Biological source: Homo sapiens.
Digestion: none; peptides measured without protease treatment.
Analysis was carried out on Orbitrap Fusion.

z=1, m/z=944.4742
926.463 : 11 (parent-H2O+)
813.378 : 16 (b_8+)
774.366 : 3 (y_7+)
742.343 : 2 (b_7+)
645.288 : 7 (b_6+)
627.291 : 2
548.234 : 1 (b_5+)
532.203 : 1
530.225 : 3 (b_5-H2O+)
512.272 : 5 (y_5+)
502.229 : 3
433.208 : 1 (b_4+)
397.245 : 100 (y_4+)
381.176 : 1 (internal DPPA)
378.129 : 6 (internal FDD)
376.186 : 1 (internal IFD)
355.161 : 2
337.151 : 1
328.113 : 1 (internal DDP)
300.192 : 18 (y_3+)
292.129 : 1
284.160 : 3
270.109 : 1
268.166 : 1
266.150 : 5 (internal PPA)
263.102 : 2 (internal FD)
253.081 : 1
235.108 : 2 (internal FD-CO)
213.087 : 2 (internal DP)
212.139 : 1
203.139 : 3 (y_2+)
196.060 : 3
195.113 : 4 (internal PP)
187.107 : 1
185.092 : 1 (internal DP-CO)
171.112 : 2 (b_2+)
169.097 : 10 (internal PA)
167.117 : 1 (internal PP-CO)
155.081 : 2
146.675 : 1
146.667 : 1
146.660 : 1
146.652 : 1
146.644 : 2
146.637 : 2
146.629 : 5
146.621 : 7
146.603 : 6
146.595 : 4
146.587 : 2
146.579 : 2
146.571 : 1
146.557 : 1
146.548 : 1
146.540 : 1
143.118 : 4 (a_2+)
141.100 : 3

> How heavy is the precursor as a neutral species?
Multiplying (m/z − 1.00728) by 1 gives a neutral mass of 943.467 Da.

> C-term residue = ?
Leucine or isoleucine (L/I).

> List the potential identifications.
GIFDDPPAL
Probability: 0.99

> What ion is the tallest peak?
It is y_4+ at m/z 397.245: the last 4 residues (PPAL), charge 1+.